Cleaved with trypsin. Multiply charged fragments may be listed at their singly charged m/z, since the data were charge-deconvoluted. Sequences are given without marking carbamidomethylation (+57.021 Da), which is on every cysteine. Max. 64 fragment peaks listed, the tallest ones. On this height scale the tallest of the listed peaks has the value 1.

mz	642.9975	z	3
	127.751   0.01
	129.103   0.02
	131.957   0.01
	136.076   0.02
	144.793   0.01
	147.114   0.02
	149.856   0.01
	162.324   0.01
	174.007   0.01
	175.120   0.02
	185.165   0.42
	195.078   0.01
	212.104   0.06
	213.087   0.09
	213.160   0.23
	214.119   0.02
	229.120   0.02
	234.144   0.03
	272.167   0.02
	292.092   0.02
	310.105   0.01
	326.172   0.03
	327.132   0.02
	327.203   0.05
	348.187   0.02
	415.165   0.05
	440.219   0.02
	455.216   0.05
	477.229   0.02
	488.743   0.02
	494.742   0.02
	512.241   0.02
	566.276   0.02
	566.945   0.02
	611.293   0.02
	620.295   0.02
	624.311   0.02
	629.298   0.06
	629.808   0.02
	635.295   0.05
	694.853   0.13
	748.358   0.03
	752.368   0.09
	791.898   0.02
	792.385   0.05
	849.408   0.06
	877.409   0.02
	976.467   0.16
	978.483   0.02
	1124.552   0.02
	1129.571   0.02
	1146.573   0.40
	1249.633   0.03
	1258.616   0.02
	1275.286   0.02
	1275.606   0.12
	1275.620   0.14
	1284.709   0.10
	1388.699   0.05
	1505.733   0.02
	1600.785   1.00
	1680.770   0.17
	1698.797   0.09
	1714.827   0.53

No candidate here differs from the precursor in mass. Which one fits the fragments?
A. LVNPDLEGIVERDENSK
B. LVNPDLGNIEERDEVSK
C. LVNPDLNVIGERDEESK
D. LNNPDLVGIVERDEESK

Which one? A, LVNPDLEGIVERDENSK. The b and y ions that match come to 17 for A, 10 for B, 10 for C and 2 for D.

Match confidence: confident
Annotated peaks:
ion	m/z
y1+	147.114
y2+	234.144
y3+	348.187
y4+	477.229
y6+	748.358
y7+	877.409
y8+	976.467
y8++	488.743
y10+	1146.573
y11+	1275.620
y12+	1388.699
y12++	694.853
y13++	752.368
y14+	1600.785
y15+	1714.827
b2+	213.160
b3+	327.203
y1-H2O+	129.103
y11-H2O++	629.298
y11-NH3++	629.808
y14-H2O++	791.898
y14-NH3++	792.385
y15-NH3++	849.408
a2+	185.165
int NP	212.104
int PD	213.087
int VN	214.119
int DL	229.120
int PDL	326.172
int NPD	327.132
int PDLE	455.216